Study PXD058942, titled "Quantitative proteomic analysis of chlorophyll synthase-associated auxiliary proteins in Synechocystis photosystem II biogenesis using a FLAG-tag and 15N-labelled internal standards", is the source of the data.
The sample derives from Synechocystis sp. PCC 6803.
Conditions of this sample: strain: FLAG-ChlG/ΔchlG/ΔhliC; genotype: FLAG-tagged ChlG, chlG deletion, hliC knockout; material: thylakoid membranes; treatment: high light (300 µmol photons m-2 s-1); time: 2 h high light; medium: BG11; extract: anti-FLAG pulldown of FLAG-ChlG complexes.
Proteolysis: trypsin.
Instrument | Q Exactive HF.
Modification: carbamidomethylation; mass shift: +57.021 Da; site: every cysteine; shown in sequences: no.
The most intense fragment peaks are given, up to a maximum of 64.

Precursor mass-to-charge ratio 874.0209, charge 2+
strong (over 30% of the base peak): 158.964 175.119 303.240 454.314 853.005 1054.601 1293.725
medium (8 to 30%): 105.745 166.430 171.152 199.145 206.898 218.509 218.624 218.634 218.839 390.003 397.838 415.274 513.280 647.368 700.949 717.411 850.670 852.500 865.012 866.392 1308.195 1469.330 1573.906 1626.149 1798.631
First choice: VVVRPAAPGTGVIAGGAVR, probability 60%
Annotation: 171.152 a2 | 175.119 y1 | 199.145 b2 | 454.314 b4 | 513.280 y6-17 | 647.368 y15(2+) | 865.012 parent-18(2+) | 1054.601 y12 | 1293.725 y15